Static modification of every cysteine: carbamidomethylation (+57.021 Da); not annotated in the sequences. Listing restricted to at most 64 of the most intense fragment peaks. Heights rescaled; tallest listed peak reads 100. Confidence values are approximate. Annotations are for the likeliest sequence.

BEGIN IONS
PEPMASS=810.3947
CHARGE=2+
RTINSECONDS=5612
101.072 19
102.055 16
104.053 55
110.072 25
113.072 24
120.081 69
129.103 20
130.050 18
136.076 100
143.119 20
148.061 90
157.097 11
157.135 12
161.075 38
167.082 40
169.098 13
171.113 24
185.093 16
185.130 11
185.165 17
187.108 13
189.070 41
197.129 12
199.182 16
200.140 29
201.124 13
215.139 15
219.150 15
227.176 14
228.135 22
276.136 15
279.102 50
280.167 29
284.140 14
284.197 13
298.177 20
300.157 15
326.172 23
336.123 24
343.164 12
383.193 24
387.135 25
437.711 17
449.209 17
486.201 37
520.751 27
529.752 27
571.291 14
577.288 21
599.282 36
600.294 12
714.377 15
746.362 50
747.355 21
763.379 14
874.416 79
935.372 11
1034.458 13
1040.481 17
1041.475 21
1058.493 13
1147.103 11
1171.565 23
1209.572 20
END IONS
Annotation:
148.061,y1
279.102,y2
336.123,y3
449.209,y4
387.135,b3
486.201,b4
599.282,b5
746.362,b6
874.416,b7
1058.493,b9
1171.565,b10
130.050,y1-H2O
1040.481,b9-H2O
1041.475,b9-NH3
571.291,a5
280.167,int(PSL-H2O)
284.197,int(LIG)
298.177,int(PSL)
326.172,int(PEV)
101.072,immonium Q
102.055,immonium E
104.053,immonium M
120.081,immonium F
Matches: {"CPEVLFQPSLIGME": "secure"}
Formula: C72H114N16O22S2
Calculated mass: 1618.7735 Da
Precursor error: +0.8 ppm
Bond coverage: 10 of 13
Observed mass: 1618.775 Da
Cleavage: one end was not made by the enzyme
Stretches of unproven order: C1-E3, P8-S9

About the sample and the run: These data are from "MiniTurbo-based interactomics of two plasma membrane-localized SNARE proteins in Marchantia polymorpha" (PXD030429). Species sampled: Marchantia polymorpha. The study sets up miniTurbo-based proximity biotin labelling in the liverwort Marchantia polymorpha, using the plasma membrane SNARE proteins MpSYP12A and MpSYP13B as baits. Streptavidin pulldowns are compared with a Myc co-immunoprecipitation approach to identify candidate interactors of each SNARE. The proteins were cleaved with trypsin. The fragmentation method was HCD, and the measurements were made on Q Exactive.